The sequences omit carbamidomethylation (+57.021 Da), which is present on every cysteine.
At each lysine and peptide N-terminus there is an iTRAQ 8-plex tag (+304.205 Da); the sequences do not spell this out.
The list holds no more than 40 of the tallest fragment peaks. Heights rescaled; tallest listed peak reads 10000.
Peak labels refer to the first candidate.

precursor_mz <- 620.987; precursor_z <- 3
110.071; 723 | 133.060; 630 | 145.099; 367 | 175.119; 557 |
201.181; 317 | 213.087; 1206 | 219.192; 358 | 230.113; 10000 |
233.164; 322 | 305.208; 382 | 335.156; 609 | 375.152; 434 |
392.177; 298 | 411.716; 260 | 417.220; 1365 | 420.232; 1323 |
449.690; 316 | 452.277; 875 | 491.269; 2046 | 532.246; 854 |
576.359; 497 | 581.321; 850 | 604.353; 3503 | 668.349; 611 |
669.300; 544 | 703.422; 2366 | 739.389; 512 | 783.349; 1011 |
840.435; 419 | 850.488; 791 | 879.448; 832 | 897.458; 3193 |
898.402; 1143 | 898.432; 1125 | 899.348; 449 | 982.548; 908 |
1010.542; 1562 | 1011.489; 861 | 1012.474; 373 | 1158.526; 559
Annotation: 175.119 y1, 417.220 y3, 532.246 y4, 669.300 y5, 335.156 y5²⁺, 783.349 y6, 392.177 y6²⁺, 449.690 y7²⁺, 1158.526 y9, 420.232 b1, 491.269 b2, 604.353 b3, 703.422 b4, 850.488 b5, 576.359 a3, 110.071 Imm-H
Best hit: DALVFIDNHDNQR
Posterior probability: 0.99
Modifications: only the fixed ones
Backbone bonds with an ion: 11 of 12
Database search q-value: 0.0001
Order not fixed by the main ion series: N11-Q12

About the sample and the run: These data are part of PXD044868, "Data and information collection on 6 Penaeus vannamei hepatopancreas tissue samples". organism=Penaeus vannamei. Conditions of this sample: material: hepatopancreas; treatment: white spot syndrome virus infection; time: 12 h post infection. Digestion was done with trypsin. Instrument: Q Exactive HF.